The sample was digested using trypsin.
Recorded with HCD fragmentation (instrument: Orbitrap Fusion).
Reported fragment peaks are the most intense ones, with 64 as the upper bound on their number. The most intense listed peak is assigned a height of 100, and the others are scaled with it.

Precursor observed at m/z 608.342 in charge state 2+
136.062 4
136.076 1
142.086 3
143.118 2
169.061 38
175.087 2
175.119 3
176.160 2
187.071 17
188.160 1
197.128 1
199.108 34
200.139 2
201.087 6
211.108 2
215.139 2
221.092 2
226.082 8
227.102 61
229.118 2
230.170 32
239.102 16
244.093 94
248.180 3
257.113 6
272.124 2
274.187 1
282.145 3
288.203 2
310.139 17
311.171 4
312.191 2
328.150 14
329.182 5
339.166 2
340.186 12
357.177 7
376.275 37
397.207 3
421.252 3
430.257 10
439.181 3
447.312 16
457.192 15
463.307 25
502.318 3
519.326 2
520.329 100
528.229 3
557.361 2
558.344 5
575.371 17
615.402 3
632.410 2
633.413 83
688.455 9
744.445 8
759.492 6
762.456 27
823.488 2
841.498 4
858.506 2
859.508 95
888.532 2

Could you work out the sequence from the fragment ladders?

The precursor, m/z 608.342 with charge state 2+, has neutral mass 1214.669 Da.

y series, reading in from the C-terminus, initial value water plus a proton (19.018):
y1 376.275: +357.257 = K(+229.16)
y2 463.307: +87.032 = S
y3 520.329: +57.022 = G
y4 633.413: +113.084 = L/I
y5 762.456: +129.043 = E
y6 859.508: +97.052 = P
Between the last y ion and the whole peptide (MH+): 356.17 = a stretch of undetermined residues

Reading from the N-terminal end, the b series starts at a proton (1.007):
b? 187.071: +186.064 = perhaps W, or A + D, or E + G (order unknown)
b? 244.093: +57.022 = G
b? 357.177: +113.084 = L/I

These singly charged ions give only part of the sequence: [186.064]GLPELGSK[+229.1629]. Any L could be I.

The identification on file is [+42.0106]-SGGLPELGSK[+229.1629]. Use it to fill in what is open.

186.064 Da is [+42.0106]-SG, whose residues add up to 186.064.
The peptide's calculated mass is 1214.671 Da.

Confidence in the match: 0.99
Ions assigned:
169.061: b2-H2O
187.071: b2
199.108: int(PE-CO)
226.082: b3-H2O
227.102: int(PE)
230.170: intact tag
244.093: b3
329.182: a4
339.166: b4-H2O
340.186: int(LPE)
357.177: b4
376.275: y1
397.207: int(GLPE)
421.252: y6-H2O++
430.257: y6++
463.307: y2
502.318: y3-H2O
520.329: y3
615.402: y4-H2O
633.413: y4
744.445: y5-H2O
762.456: y5
841.498: y6-H2O
859.508: y6